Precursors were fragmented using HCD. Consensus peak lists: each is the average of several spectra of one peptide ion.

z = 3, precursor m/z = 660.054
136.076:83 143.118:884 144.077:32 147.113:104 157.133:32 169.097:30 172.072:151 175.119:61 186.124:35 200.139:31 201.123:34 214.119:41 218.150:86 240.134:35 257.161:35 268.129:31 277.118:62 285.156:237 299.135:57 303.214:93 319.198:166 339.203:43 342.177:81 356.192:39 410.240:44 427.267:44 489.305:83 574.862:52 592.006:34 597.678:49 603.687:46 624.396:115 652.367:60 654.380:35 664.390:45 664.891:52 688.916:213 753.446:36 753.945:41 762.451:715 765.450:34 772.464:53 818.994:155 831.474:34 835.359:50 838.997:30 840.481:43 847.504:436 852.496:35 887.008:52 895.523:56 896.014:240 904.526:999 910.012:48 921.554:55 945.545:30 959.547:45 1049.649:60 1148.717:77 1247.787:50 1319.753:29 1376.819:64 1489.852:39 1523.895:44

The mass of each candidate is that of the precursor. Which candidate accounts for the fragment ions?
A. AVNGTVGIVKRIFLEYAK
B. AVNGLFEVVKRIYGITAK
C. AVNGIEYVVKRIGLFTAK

AVNGLFEVVKRIYGITAK, listed as B. Matching the b and y ions to the spectrum gives 7 for A, 22 for B and 10 for C.

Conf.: 0.99
Labelled peaks: 904.526: y16^2 | 143.118: a2 | 762.451: y13^2 | 847.504: y15^2 | 896.014: y16-NH3^2 | 285.156: b3 | 688.916: y12^2 | 319.198: y3 | 818.994: y14^2 | 172.072: int NG | 624.396: y11^2 | 147.113: y1 | 218.150: y2 | 489.305: y5 | 136.076: Imm-Y | 342.177: b4 | 1148.717: y10 | 1376.819: y12 | 277.118: int FE | 652.367: y6 | 1049.649: y9 | 895.523: y16-H2O^2 | 921.554: y8 | 574.862: y10^2 | 1247.787: y11 | 1523.895: y13 | 753.945: y13-NH3^2 | 214.119: int VN | 1489.852: b13 | 753.446: y13-H2O^2 | 257.161: a3 | 654.380: prec-NH3^3 | 186.124: int VN-CO | 765.450: y7 | 201.123: y2-NH3 | 144.077: int NG-CO | 200.139: y2-H2O | 268.129: b3-NH3 | 945.545: y17-NH3^2 | 838.997: y15-NH3^2